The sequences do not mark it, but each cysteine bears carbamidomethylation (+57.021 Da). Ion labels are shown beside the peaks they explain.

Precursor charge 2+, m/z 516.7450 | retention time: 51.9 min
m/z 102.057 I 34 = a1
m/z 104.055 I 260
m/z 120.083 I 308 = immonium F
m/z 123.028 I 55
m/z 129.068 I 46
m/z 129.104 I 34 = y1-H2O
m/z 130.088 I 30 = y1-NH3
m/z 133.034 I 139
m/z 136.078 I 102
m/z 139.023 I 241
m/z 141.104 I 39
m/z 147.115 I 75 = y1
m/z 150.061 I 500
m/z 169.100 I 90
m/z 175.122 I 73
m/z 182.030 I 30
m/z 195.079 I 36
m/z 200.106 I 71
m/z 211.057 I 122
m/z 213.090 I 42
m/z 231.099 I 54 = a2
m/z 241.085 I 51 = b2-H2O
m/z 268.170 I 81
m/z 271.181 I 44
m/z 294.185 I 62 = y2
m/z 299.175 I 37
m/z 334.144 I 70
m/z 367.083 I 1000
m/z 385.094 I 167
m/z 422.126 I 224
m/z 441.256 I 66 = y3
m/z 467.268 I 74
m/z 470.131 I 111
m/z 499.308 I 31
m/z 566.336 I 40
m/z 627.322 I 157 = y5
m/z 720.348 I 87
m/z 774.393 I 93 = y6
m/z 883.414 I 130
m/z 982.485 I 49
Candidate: EEFGEFFK (prob. 99%)
Intensity explained: 19%; Bond coverage: 5 of 7; Protein match: Single-stranded-DNA-specific exonuclease RecJ (recJ, A0A291KE20); Measured neutral mass: 1031.475 Da; Order taken from the database: G4-E5

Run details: The sample: material: bacterial cells; medium: meat simulation medium; time: exponential growth phase. Protease: trypsin. MS instrument: Q Exactive HF-X | fragmentation: HCD.